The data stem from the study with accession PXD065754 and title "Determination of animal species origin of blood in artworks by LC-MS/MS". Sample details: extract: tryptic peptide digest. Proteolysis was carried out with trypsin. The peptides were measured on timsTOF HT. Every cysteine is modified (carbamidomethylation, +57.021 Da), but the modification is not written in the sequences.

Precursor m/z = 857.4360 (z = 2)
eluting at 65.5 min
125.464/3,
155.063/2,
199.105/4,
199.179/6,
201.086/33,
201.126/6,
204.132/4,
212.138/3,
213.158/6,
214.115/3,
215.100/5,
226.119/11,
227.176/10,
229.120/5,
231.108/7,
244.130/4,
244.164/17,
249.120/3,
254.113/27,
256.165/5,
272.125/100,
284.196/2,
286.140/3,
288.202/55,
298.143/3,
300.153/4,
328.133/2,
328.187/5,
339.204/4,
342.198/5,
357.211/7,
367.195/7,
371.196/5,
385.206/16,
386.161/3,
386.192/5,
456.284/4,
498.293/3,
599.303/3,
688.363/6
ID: EAALVDVVNDGVEDLR
Probability: 0.55
Alternative assignments: none found
Neutral mass: 1712.857 Da
Labelled peaks:
125.464/3 = ?,
155.063/2 = ?,
199.105/4 = ?,
199.179/6 = ?,
201.086/33 = b2,
201.126/6 = ?,
204.132/4 = ?,
212.138/3 = ?,
213.158/6 = int LV,
214.115/3 = ?,
215.100/5 = int VD,
226.119/11 = ?,
227.176/10 = ?,
229.120/5 = int VE,
231.108/7 = ?,
244.130/4 = a3,
244.164/17 = ?,
249.120/3 = ?,
254.113/27 = b3-H2O,
256.165/5 = int AAL,
272.125/100 = b3,
284.196/2 = int ALV,
286.140/3 = int GVE,
288.202/55 = y2,
298.143/3 = ?,
300.153/4 = ?,
328.133/2 = ?,
328.187/5 = int LVD,
339.204/4 = ?,
342.198/5 = ?,
357.211/7 = a4,
367.195/7 = b4-H2O,
371.196/5 = ?,
385.206/16 = b4,
386.161/3 = ?,
386.192/5 = ?,
456.284/4 = ?,
498.293/3 = ?,
599.303/3 = b6,
688.363/6 = y6